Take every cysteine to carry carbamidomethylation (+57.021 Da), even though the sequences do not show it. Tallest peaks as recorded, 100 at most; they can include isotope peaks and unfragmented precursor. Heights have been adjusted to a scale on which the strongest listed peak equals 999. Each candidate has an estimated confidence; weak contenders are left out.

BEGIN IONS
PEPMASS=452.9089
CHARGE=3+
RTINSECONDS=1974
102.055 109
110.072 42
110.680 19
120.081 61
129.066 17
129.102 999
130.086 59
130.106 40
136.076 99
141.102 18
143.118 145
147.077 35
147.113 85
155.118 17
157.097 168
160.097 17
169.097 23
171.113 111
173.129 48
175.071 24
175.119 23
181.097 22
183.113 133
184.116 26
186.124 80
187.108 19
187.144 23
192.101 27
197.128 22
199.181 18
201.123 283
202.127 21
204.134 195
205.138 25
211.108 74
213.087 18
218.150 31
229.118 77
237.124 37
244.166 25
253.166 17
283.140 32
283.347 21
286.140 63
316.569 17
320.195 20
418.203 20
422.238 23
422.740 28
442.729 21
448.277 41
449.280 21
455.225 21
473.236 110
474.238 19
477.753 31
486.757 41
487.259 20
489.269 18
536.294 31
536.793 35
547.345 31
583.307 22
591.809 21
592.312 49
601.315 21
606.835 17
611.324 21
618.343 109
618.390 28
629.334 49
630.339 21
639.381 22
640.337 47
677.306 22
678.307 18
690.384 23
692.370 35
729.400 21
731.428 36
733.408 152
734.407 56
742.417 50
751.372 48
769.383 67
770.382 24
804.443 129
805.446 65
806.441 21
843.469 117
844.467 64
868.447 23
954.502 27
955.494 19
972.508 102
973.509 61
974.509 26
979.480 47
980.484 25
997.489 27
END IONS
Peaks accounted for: y1 +K = 147.113, y2 +G = 204.134, y5 +PGD = 473.236, y5(2+) = 237.124, y6 +R = 629.334, y7 +L = 742.417, y8 +T = 843.469, y8(2+) = 422.238, y9 +E = 972.508, y9(2+) = 486.757, y10(2+) +V = 536.294, b2 +GV = 157.097, b3 +E = 286.140, y1-NH3 = 130.086, y2-H2O = 186.124, y2-NH3 = 187.108, y5-H2O = 455.225, y6-H2O = 611.324, y9-H2O = 954.502, y9-H2O(2+) = 477.753, y11-H2O(2+) = 591.809, a2 = 129.102, VE-CO internal = 201.123, VE-H2O internal = 211.108, VE internal = 229.118, immonium E = 102.055, a2 isotope = 130.106, VE-CO internal isotope = 202.127, y2 isotope = 205.138, y5 isotope = 474.238, y9(2+) isotope = 487.259, y10(2+) isotope = 536.793, y6 isotope = 630.339, y8 isotope = 844.467, y9 isotope = 973.509, y9 2nd isotope = 974.509
Potential peptides: {"GVEVETLRPGDGK": "firm"}
Chemical formula: C57H97N17O21 | Calculated monoisotopic mass: 1355.7045 Da | Bonds covered: 9 of 12 | Protein's organism: Dicentrarchus labrax | Observed mass: 1355.705 Da | Residues the ladder does not order: G1-V2, P9-D11
Probably mixed in: VADAVTSLK (2+), giving b2 = 171.113, y4 = 448.277, y5 = 547.345, y7 = 733.408, y8 = 804.443

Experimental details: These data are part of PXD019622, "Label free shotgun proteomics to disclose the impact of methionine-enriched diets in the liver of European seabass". Organism of origin: Dicentrarchus labrax. Experimental condition: material: liver; time: 85 days of feeding. The enzyme used for digestion was trypsin. The mass spectrometer used for acquisition was Q Exactive.